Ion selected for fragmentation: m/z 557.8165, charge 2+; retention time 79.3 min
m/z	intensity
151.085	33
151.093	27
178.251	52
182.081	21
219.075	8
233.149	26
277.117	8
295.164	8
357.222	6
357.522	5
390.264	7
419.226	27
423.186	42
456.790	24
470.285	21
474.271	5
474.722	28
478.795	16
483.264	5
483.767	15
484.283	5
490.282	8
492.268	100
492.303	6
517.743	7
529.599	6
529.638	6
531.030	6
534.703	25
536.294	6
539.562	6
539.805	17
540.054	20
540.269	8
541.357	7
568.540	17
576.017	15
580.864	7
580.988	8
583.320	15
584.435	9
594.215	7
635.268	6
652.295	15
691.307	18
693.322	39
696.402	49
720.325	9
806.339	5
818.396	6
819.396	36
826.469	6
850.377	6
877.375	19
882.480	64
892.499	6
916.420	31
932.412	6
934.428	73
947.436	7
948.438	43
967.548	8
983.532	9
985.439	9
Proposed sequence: RSLPEIWTL
Confidence in the match: high
Modifications: none | Calculated mass: 1113.6182 Da | Precursor error: +0.2 ppm | Share of listed intensity explained: 26% | Backbone bonds with an ion: 5 of 8 | From protein: Elongator complex protein 1 (ELP1, O95163) | Measured neutral mass: 1113.618 Da | Order not fixed by the main ion series: R1-L3, P4-E5
Peaks accounted for: y2 233.149 | y3 419.226 | b3 357.222 | b5 583.320 | b6 696.402 | b7 882.480 | b8 983.532 | b8++ 492.268 | b8-H2O++ 483.264
Probably mixed in: YTGTPDWLY/2 at m/z 558.26, with y1 182.081 | y2 295.164 | b4 423.186 | b6 635.268 | y5 693.322 | b8 934.428

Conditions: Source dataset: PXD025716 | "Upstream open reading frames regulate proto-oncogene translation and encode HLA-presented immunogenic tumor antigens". Species sampled: Homo sapiens. Recorded for this sample: material: CD34-enriched hematopoietic progenitor cells from mobilized blood; clinical group: benign (no hematological malignancy); extract: HLA class I peptides (W6/32 immunoaffinity); method: nano-LC-MS/MS, Orbitrap Fusion Lumos, CID, positive. The peptides were analyzed without enzymatic digestion. Ions fragmented via CID.